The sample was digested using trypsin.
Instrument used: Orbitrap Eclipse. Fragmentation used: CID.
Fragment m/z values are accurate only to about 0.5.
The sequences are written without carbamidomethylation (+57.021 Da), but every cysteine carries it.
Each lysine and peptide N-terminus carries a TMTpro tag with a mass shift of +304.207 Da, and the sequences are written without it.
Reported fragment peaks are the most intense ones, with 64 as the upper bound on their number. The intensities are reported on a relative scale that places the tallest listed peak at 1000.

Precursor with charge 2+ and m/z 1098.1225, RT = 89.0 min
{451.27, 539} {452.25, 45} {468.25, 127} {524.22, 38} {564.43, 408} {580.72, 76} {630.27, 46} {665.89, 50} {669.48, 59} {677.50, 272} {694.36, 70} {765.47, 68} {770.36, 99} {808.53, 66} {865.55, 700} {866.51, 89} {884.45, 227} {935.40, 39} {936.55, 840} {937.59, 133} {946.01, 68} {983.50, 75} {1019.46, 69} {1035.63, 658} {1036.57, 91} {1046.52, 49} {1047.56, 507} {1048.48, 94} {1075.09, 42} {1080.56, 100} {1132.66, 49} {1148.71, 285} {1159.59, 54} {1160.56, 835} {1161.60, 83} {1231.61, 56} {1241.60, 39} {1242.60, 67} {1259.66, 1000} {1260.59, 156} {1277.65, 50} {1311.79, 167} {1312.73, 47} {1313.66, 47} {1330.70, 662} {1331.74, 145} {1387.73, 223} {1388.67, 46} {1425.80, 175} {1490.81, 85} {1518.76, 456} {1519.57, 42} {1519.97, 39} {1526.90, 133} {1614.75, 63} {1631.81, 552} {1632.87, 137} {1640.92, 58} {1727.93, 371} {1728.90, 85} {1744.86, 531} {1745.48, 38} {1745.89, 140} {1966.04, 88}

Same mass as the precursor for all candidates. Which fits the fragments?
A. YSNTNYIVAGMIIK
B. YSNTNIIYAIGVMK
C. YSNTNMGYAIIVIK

Which one? A, YSNTNYIVAGMIIK.

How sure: secure, 99%
Fragment matches: b8+ = 1259.66, y6+ = 936.55, b7+ = 1160.56, y5+ = 865.55, b9+ = 1330.70, y7+ = 1035.63, b12+ = 1631.81, y1+ = 451.27, b13+ = 1744.86, b6+ = 1047.56, b11+ = 1518.76, y2+ = 564.43, y13+ = 1727.93, y8+ = 1148.71, y3+ = 677.50, b5+ = 884.45, b10+ = 1387.73, y10+ = 1425.80, y9+ = 1311.79, b8+ isotope = 1260.59, b9+ isotope = 1331.74, b12+ isotope = 1632.87, y11+ = 1526.90, y6+ isotope = 937.59, b1+ = 468.25, b4+ = 770.36, b6+ isotope = 1048.48, y7+ isotope = 1036.57, a11+ = 1490.81, y13+ isotope = 1728.90, b7+ isotope = 1161.60, a6+ = 1019.46, b8-NH3+ = 1242.60, y4+ = 808.53, b12-NH3+ = 1614.75, b3+ = 669.48, y12+ = 1640.92, a8+ = 1231.61, a7+ = 1132.66, b9-NH3+ = 1313.66, b10+ isotope = 1388.67, y1+ isotope = 452.25, b11+ isotope = 1519.57, b8-H2O+ = 1241.60